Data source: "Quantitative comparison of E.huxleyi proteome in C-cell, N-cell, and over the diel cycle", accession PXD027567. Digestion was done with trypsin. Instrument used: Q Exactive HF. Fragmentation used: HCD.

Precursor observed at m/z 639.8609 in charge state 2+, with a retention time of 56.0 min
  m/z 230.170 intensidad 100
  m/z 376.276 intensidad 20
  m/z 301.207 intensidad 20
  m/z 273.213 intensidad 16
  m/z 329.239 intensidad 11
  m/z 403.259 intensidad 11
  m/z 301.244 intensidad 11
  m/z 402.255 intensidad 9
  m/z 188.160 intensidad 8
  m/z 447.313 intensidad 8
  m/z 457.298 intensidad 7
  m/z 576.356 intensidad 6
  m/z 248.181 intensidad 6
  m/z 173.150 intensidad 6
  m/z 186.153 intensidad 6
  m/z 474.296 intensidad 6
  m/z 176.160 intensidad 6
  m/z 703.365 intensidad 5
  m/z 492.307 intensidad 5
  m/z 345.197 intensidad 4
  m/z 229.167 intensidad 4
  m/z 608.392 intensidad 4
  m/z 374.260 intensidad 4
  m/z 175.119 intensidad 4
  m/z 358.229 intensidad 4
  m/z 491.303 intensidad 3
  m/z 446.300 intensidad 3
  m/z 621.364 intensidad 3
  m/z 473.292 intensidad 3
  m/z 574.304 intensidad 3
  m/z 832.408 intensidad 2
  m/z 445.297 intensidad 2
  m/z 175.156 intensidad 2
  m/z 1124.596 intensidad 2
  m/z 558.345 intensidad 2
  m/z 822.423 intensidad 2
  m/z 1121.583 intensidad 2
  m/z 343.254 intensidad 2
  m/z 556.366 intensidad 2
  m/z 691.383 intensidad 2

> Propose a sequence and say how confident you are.
(tmt)-VQMDEAK(tmt) [very high]

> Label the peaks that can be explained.
m/z 376.28: y1+
m/z 447.31: y2+
m/z 576.36: y3+
m/z 691.38: y4+
m/z 822.42: y5+
m/z 329.24: b1+
m/z 457.30: b2+
m/z 703.37: b4+
m/z 832.41: b5+
m/z 558.35: y3-H2O+
m/z 301.24: a1+
m/z 230.17: cleaved tag

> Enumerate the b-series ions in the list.
b1, b2, b4 and b5.

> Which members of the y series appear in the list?
y1, y2, y3, y4 and y5.

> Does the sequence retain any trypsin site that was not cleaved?
None.

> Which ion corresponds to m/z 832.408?
What appears at m/z 832.408 is b5+, namely the first 5 residues (VQMDE), charge 1+.